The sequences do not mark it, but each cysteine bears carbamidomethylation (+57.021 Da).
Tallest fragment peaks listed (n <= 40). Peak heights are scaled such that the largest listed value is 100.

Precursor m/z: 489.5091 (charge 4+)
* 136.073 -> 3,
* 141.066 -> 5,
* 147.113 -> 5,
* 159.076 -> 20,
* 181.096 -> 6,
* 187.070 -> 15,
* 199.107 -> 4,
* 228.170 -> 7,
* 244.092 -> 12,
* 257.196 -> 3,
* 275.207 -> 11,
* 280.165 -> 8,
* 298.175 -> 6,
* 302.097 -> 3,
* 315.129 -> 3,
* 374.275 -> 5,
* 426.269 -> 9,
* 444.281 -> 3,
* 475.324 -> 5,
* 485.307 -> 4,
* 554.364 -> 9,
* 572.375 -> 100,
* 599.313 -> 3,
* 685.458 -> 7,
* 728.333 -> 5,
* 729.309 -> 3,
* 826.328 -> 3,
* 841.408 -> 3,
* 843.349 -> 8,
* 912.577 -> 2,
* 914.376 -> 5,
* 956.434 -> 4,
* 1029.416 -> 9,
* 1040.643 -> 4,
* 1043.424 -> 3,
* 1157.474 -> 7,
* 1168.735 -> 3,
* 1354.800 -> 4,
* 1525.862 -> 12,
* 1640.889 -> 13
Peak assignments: 147.113 y1, 275.207 y2, 374.275 y3, 475.324 y4, 572.375 y5, 685.458 y6, 912.577 y8, 1040.643 y10, 1168.735 y11, 1354.800 y13, 1525.862 y15, 1640.889 y16, 244.092 b3, 315.129 b4, 1157.474 b13, 257.196 y2-H2O, 554.364 y5-H2O, 159.076 AD-CO internal, 181.096 PT-H2O internal, 187.070 AD internal, 199.107 PT internal, 228.170 VK internal, 280.165 PTV-H2O internal, 298.175 PTV internal, 302.097 DAD internal, 426.269 PTVK internal
Assignment: GADADGNADKGANLLPTVKK
How sure: almost certain, 99%
Modified residues: none
Formula: C82H139N25O30
Calculated mass: 1954.0120 Da
Mass error: -2.4 ppm
Matched intensity: 82%
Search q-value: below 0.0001
Protein match: Protein kinase domain-containing protein (SMACR_08748, A0A8S9A1P5)
Organism: Sordaria macrospora
Measured neutral mass: 1954.007 Da
Stretches of unproven order: G1-D3, G6-N7, A8-D9, G11-A12

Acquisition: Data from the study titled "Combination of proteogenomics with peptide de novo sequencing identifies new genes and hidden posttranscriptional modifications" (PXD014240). In terms of species, the sample is from Sordaria macrospora. Sample details: strain: R19027 (wild type); genotype: wild type; genome: PRJNA391581; material: mycelium; time: 7 days; medium: BMM liquid medium; method: trypsin digestion, pH 8. The proteins had been digested by trypsin.